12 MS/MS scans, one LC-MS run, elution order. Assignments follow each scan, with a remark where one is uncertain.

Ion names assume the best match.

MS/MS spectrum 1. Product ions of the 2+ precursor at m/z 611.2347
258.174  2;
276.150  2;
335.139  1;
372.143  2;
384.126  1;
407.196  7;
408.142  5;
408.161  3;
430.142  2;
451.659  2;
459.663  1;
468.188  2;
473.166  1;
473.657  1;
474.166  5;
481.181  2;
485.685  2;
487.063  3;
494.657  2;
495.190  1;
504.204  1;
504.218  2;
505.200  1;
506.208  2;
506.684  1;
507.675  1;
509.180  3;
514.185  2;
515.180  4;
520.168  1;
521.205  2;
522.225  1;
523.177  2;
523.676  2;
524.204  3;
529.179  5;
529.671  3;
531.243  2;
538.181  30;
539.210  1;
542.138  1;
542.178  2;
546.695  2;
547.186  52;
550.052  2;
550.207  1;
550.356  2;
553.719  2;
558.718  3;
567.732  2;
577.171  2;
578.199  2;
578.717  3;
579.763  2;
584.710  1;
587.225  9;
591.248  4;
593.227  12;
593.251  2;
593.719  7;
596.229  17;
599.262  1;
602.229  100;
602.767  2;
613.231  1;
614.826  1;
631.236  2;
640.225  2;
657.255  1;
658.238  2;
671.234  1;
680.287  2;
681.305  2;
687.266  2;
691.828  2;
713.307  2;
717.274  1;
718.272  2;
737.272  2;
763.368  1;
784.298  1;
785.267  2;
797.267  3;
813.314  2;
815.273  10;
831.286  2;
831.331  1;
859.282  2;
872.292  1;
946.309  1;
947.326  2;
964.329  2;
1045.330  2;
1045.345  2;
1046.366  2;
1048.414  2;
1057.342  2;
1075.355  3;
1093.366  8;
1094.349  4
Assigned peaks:
- 407.196: y3+ +MEK
- 522.225: y4+ +D
- 680.287: y6+ +AS
- 524.204: y9++ +SE(ca)I
- 542.178: b5+
- 815.273: b8+ +ASD
- 946.309: b9+ +M
- 1075.355: b10+ +E
- 504.218: y4-H2O+
- 505.200: y4-NH3+
- 591.248: y5-H2O+
- 558.718: y10-H2O++
- 797.267: b8-H2O+
- 1057.342: b10-H2O+
- 514.185: a5+
- 602.229: precursor-H2O++
Likeliest peptide: SSSEIASDMEK with a calcium ion in place of two protons (+37.947 Da) (unlocalised)
Probability correct: 0.35

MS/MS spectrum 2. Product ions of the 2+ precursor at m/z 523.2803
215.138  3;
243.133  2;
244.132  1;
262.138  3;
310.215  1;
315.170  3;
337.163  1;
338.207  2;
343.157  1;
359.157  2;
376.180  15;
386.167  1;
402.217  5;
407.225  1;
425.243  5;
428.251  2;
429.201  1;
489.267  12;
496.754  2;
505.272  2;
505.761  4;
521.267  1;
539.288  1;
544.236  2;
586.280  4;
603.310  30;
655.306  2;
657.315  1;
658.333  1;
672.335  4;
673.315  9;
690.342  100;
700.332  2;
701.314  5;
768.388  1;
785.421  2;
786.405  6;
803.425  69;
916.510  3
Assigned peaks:
- 262.138: y2+ +DK
- 376.180: y3+ +N
- 489.267: y4+ +I
- 603.310: y5+ +N
- 690.342: y6+ +S
- 803.425: y7+ +L
- 402.217: y7++
- 916.510: y8+ +L
- 243.133: b2+ +Q(deam)L
- 244.132: y2-H2O+
- 359.157: y3-NH3+
- 586.280: y5-NH3+
- 672.335: y6-H2O+
- 673.315: y6-NH3+
- 337.163: y6-NH3++
- 785.421: y7-H2O+
- 786.405: y7-NH3+
- 338.207: b3-H2O+
- 425.243: b4-H2O+
- 215.138: a2+
- 428.251: internal LLSN
Likeliest peptide: Q(deam)LLSNINDK
Probability correct: 0.99
Modifications: deamidation on Q1 | Elemental formula: C44H76N12O17 | Protein match: glucan 1,3-beta-glucosidase (DAPK24_019460, A0AAV5R418) | Order not shown by the fragments: D8-K9

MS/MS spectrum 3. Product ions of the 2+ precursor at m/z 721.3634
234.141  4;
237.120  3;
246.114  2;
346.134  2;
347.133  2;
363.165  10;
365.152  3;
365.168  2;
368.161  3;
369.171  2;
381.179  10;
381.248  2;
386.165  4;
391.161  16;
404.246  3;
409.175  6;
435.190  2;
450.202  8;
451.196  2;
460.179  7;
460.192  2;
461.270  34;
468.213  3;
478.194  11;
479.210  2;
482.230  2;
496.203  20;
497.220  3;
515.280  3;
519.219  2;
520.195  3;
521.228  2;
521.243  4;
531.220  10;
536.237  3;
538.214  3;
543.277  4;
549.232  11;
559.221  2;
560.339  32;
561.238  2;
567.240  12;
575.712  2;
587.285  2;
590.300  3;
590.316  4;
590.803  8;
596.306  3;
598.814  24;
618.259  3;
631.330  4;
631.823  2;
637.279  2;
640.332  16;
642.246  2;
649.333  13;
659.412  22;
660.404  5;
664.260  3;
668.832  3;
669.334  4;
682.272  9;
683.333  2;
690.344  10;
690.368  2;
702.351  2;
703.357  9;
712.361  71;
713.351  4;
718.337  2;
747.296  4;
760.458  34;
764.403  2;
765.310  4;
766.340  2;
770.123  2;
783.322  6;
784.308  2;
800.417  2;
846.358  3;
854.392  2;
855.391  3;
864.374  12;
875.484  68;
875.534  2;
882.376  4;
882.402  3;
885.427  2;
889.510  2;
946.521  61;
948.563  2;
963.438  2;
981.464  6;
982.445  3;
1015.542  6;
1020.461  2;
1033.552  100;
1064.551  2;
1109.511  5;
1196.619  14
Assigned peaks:
- 234.141: y2+ +SK
- 404.246: y4+ +AV
- 461.270: y5+ +G
- 560.339: y6+ +V
- 659.412: y7+ +V
- 760.458: y8+ +T
- 875.484: y9+ +D
- 946.521: y10+ +A
- 1033.552: y11+ +S
- 1196.619: y12+ +Y
- 598.814: y12++
- 649.333: y13++ +T
- 409.175: b4+
- 496.203: b5+ +S
- 567.240: b6+ +A
- 682.272: b7+ +D
- 783.322: b8+ +T
- 882.376: b9+ +V
- 981.464: b10+ +V
- 1109.511: b12+ +GA
- 1015.542: y11-H2O+
- 590.300: y12-NH3++
- 640.332: y13-H2O++
- 668.832: y14-H2O++
- 669.334: y14-NH3++
- 391.161: b4-H2O+
- 478.194: b5-H2O+
- 549.232: b6-H2O+
- 664.260: b7-H2O+
- 765.310: b8-H2O+
- 864.374: b9-H2O+
- 963.438: b10-H2O+
- 1020.461: b11-H2O+
- 381.179: a4+
- 854.392: a9+
- 712.361: precursor-H2O++
Likeliest peptide: SGTYSADTVVGAVSK
Probability correct: 0.99
Modifications: none | Elemental formula: C61H100N16O24 | Protein match: Family 17 glucosidase (DAPK24_011170, A0AAV5R0K2) | Order not shown by the fragments: S1-G2, S14-K15

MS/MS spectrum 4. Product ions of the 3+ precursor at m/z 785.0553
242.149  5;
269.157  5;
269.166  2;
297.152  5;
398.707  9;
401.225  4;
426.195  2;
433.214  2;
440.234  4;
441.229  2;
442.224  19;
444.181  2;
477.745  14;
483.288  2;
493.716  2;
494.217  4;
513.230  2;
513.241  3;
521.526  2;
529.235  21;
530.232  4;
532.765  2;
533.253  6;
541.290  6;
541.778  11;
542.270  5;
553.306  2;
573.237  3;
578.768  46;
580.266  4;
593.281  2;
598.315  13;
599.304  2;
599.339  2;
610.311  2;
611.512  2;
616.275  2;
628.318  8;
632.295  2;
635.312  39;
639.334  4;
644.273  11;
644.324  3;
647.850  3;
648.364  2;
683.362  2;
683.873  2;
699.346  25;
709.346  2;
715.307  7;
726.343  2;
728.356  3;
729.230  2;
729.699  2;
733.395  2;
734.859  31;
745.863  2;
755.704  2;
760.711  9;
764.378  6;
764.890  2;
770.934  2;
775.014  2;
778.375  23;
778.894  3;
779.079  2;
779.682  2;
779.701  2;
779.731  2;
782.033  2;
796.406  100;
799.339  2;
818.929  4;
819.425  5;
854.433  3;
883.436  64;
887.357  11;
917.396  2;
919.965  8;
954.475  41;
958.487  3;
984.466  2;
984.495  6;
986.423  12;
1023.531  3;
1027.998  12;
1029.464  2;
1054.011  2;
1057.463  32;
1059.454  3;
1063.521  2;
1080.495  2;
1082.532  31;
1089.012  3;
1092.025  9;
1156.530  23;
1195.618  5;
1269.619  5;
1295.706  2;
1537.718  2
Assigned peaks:
- 1059.454: y9+
- 530.232: y9++
- 1156.530: y10+ +P
- 578.768: y10++
- 1269.619: y11+ +L
- 635.312: y11++
- 699.346: y12++ +Q
- 639.334: b5+
- 954.475: b8+ +DIS
- 477.745: b8++
- 1082.532: b9+ +Q
- 541.778: b9++
- 1195.618: b10+ +L
- 598.315: b10++
- 1089.012: b19++
- 726.343: y6-H2O+
- 532.765: b9-H2O++
- 533.253: b9-NH3++
- 1080.495: b19-NH3++
- 778.375: precursor-H2O+++
Likeliest peptide: GVYRYDISQLPSNNPIEDDR with an M+2 precursor
Probability correct: 0.50

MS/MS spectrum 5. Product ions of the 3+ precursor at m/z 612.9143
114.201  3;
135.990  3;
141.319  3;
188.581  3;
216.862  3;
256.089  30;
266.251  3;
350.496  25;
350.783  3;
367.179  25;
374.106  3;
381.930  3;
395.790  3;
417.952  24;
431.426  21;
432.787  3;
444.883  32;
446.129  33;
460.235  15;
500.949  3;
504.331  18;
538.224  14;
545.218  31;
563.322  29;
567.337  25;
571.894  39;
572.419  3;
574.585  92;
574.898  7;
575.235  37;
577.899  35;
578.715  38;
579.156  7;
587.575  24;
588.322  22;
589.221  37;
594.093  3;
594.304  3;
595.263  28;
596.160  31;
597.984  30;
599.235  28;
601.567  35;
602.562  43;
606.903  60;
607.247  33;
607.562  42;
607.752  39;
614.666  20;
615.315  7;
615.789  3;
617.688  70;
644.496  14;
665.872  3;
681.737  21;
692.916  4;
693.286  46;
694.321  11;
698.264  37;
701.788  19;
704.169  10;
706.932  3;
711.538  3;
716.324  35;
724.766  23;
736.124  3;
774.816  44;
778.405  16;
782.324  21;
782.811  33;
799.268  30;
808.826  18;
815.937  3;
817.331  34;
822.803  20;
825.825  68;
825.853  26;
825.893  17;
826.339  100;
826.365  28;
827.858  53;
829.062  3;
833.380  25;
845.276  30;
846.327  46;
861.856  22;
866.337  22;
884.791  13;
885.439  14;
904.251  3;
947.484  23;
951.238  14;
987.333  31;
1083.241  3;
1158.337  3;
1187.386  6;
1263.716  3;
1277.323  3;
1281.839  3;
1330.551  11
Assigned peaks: no ion series assigned
Likeliest peptide: no peptide assigned

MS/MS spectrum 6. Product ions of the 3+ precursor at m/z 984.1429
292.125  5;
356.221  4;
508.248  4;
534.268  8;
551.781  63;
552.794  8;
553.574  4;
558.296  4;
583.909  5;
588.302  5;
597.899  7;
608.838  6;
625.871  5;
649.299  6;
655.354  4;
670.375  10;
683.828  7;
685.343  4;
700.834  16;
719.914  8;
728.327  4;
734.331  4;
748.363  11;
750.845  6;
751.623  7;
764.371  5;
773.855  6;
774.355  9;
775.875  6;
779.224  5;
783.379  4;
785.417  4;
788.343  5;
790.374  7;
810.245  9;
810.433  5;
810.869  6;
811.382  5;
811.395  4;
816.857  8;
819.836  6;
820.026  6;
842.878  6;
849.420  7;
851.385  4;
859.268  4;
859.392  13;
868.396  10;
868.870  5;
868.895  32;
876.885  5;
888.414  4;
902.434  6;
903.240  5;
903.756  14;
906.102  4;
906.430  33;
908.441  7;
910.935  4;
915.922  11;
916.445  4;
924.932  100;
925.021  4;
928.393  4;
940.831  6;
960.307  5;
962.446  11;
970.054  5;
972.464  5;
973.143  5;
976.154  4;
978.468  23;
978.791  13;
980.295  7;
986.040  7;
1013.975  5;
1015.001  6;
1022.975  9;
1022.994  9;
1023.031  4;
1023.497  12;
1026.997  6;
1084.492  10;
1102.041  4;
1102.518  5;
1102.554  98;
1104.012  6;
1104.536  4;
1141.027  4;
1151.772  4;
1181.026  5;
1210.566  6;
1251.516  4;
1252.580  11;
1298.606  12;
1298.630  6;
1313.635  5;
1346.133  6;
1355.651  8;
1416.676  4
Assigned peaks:
- 534.268: y4+
- 649.299: y5+ +D
- 748.363: y6+ +V
- 849.420: y7+ +T
- 906.430: y8+ +G
- 1102.554: y10+ +PV
- 551.781: y10++
- 775.875: y14++
- 356.221: b3+ +Q(deam)LL
- 670.375: b6+ +SNI
- 888.414: y8-H2O+
- 1313.635: y12-NH3+
- 685.343: y13-H2O++
- 810.869: y15-NH3++
- 859.392: b16-NH3++
- 915.922: b17-NH3++
- 1013.975: b19-NH3++
Likeliest peptide: Q(deam)LLSNINDKNGNSYGDIPVGTVDSWNK with an M+1 precursor
Probability correct: 0.35
Also possible: QLLSNINDKN(deam)GNSYGDIPVGTVDSWNK with an M+1 precursor 0.30; QLLSN(deam)INDKNGNSYGDIPVGTVDSWNK with an M+1 precursor 0.10; QLLSNINDKNGN(deam)SYGDIPVGTVDSWNK with an M+1 precursor 0.05

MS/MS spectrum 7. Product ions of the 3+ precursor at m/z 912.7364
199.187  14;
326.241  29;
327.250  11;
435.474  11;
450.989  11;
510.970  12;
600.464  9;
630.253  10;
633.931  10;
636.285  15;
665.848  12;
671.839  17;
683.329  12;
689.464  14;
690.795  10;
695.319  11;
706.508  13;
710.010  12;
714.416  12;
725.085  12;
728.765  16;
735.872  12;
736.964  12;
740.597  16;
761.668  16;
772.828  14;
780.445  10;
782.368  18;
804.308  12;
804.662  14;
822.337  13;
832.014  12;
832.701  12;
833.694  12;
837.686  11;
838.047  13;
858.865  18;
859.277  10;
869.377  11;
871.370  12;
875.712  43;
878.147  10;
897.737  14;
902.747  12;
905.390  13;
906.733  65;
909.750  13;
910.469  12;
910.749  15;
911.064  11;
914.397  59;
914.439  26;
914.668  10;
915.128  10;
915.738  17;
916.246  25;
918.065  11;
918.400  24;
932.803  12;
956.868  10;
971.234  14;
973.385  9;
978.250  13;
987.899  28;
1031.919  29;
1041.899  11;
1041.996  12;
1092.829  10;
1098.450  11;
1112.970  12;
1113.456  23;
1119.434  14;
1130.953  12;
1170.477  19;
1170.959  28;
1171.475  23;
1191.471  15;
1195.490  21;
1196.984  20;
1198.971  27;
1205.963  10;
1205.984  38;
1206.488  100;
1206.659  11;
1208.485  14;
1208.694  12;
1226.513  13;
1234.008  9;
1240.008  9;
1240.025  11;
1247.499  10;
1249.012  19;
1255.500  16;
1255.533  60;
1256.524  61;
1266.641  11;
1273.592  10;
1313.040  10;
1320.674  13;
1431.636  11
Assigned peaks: no ion series assigned
Likeliest peptide: none found

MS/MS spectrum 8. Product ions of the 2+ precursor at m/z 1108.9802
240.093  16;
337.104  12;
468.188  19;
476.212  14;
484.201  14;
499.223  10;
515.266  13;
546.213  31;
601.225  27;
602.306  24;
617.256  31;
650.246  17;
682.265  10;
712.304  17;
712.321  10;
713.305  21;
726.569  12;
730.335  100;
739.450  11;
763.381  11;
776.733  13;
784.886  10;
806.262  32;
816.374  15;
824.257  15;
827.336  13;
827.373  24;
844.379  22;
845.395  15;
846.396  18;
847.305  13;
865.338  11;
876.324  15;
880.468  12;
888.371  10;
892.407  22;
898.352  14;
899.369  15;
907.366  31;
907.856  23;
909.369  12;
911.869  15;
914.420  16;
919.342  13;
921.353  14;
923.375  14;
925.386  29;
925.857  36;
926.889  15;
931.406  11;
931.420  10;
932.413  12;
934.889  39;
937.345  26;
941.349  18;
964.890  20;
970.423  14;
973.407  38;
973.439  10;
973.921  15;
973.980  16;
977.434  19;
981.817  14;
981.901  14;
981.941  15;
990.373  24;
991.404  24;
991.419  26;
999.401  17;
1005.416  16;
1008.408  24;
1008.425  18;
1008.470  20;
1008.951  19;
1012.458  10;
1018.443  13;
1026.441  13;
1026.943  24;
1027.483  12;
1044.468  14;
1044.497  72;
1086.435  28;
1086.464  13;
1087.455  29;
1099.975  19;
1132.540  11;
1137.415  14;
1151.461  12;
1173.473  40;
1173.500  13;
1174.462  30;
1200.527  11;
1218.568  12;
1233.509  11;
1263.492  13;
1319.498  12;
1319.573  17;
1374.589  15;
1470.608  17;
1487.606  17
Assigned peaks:
- 898.352: y8+
- 999.401: y9+ +T
- 1086.435: y10+ +S
- 1173.473: y11+ +S
- 1487.606: y14+ +NSI
- 546.213: b5+
- 617.256: b6+ +A
- 730.335: b7+ +I
- 844.379: b8+ +N
- 931.406: b9+ +S
- 1044.497: b10+ +I
- 1218.568: b12+ +SS
- 1470.608: y14-NH3+
- 712.321: b7-H2O+
- 713.305: b7-NH3+
- 1027.483: b10-NH3+
- 1200.527: b12-H2O+
- 1099.975: precursor-H2O++
- 932.413: b9+ iso1
Likeliest peptide: SEQSNAINSISSTC(cam)GDDTIAF
Probability correct: 0.90
Modifications: carbamidomethylation on C14 | Elemental formula: C89H141N25O39S | Protein match: Family 17 glucosidase (DAPK24_045580, A0AAV5R9C2) | Order not shown by the fragments: S1-N5, C14-F21

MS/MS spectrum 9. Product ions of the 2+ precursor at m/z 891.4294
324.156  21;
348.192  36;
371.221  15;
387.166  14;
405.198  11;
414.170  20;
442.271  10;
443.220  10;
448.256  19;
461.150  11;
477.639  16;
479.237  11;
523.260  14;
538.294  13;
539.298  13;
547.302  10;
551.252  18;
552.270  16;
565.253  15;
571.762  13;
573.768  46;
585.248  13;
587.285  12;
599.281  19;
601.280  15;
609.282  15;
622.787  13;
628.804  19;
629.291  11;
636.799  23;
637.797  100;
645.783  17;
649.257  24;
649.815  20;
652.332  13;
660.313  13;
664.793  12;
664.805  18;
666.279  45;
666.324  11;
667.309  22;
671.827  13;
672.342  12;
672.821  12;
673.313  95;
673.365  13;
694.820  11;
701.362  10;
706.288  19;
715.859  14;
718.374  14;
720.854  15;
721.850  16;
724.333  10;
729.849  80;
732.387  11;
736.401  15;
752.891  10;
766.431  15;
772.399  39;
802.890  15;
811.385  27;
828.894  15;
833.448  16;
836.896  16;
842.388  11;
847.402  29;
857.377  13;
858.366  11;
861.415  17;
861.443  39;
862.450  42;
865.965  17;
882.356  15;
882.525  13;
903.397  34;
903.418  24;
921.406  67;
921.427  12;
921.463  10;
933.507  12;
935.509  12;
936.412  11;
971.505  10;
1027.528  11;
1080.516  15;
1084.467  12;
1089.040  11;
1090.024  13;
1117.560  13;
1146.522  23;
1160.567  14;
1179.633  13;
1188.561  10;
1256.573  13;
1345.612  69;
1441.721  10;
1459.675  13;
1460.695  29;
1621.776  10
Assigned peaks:
- 324.156: y3+ +YAA
- 861.443: y9+
- 551.252: b4+
- 666.279: b5+ +D
- 921.406: b8+ +GPT
- 1146.522: b10+ +PQ
- 1345.612: b13+ +AGA
- 1621.776: b15+ +IY
- 387.166: b3-NH3+
- 649.257: b5-NH3+
- 706.288: b6-NH3+
- 903.397: b8-H2O+
- 1256.573: b12-H2O+
- 523.260: a4+
- 348.192: internal AIY
- 538.294: internal PQAGAI
- 862.450: y9+ iso1
Likeliest peptide: QFQFDGPTPQAGAIYAA
Probability correct: 0.90
Modifications: none | Elemental formula: C82H116N20O25 | Order not shown by the fragments: Q1-F4, G6-T8, P9-Q10, A11-A13

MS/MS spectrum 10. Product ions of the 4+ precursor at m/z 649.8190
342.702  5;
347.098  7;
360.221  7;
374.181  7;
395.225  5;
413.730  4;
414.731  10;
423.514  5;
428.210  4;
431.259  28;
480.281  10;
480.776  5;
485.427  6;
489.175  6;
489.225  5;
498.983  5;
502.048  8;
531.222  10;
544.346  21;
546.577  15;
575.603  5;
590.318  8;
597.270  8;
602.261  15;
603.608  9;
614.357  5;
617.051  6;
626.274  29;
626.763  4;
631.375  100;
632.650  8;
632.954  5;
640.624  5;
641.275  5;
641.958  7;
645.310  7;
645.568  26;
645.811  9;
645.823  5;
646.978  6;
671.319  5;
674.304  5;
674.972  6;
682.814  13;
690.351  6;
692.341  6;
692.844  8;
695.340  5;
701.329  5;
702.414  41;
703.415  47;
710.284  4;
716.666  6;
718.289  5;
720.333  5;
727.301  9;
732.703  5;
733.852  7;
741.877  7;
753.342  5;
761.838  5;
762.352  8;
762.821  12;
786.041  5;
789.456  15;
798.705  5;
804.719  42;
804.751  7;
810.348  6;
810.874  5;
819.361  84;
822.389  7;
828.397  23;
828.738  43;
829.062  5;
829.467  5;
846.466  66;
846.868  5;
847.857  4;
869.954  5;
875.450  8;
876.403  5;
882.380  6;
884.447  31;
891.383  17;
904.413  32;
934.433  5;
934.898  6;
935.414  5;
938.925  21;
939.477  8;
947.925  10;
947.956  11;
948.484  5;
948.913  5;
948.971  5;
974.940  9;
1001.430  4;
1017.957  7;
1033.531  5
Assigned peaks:
- 360.221: y3+ +NVK
- 431.259: y4+ +A
- 544.346: y5+ +I
- 631.375: y6+ +S
- 702.414: y7+ +A
- 789.456: y8+ +S
- 395.225: y8++
- 846.466: y9+ +G
- 480.281: y10++ +L
- 692.341: y14++
- 741.877: y15++ +V
- 884.447: y18++ +GDI
- 948.484: y19++ +Q
- 1033.531: y21++ +AV
- 531.222: b5+
- 602.261: b6+ +A
- 701.329: b7+ +V
- 1001.430: b10+ +QGD
- 614.357: y6-NH3+
- 342.702: y7-H2O++
- 414.731: y9-H2O++
- 875.450: y18-H2O++
- 939.477: y19-H2O++
- 645.310: precursor-H2O++++
- 645.568: precursor-NH3++++
- 645.823: precursor-NH3++++ iso1
- 692.844: y14++ iso1
Likeliest peptide: IAGC(cam)EAVQGDIVITGDLGSASIANVK with a calcium ion in place of two protons (+37.947 Da); the site is not settled
Probability correct: 0.90
Protein match: Pst1 protein (DAPK24_026430, A0AAV5R3F3)

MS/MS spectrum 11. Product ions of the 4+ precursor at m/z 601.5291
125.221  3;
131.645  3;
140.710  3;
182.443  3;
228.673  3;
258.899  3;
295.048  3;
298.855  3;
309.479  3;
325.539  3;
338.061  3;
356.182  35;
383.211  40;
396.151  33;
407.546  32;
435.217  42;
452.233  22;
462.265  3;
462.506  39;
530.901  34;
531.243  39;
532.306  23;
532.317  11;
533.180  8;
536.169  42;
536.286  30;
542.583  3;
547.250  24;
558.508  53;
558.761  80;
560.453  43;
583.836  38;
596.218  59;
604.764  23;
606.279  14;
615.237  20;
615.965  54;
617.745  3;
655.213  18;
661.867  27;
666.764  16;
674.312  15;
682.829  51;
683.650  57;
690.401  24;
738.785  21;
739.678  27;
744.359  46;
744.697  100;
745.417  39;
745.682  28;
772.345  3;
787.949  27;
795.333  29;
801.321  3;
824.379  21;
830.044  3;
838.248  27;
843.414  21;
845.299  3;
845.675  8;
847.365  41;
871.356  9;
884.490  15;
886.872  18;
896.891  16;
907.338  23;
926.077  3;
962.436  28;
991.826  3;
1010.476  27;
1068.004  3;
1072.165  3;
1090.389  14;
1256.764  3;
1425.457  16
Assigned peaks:
- 532.306: y5+
- 745.417: y7+ +NV
- 738.785: y13++
- 795.333: y14++ +L
- 1010.476: y18++
- 558.508: y20++++ +PN
- 843.414: y8-NH3+
- 536.286: b6-H2O+
- 558.761: y20++++ iso1
Likeliest peptide: TAPNVAIFLEGNDYDNVGTNIK with a calcium ion in place of two protons (+37.947 Da) (unlocalised)
Probability correct: 0.40

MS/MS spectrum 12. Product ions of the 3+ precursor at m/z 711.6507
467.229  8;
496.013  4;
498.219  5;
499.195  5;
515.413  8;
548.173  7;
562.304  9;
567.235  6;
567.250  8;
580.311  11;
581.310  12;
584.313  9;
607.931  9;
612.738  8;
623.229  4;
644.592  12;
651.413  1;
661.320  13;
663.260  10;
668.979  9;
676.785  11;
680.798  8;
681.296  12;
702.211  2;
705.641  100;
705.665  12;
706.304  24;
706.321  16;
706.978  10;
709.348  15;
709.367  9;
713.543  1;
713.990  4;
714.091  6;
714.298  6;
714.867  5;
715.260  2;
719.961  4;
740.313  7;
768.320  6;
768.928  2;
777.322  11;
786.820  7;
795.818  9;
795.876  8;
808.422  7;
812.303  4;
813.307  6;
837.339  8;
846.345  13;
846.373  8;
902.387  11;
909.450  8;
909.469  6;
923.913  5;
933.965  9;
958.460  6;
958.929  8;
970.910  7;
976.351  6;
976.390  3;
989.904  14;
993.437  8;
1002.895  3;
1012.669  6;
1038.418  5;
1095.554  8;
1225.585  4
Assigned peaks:
- 467.229: y3+ +YER
- 580.311: y4+ +L
- 709.348: y5+ +E
- 808.422: y6+ +V
- 909.469: y7+ +T
- 1095.554: y8+ +W
- 661.320: y10++ +PE
- 902.387: y14++
- 958.929: y15++ +I
- 812.303: b7+
- 1038.418: b9+ +PE
- 562.304: y4-H2O+
- 786.820: y12-NH3++
- 837.339: y13-NH3++
- 993.437: y16-H2O++
- 705.641: precursor-H2O+++
Likeliest peptide: ESIITDDPEWTVELYER and a potassium ion in place of a proton (+37.956 Da), position not fixed by the fragments
Probability correct: 0.90
Protein match: 1,3-beta-glucanosyltransferase (DAPK24_008890, A0AAV5R0Y8)

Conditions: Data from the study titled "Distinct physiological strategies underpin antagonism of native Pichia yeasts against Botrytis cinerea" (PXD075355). Species listed for the study: Pichia kudriavzevii and Pichia kluyveri. Experimental condition: material: cells from culture; treatment: mono-culture. The proteins underwent trypsin digestion. The experiment used timsTOF Pro as its mass spectrometer.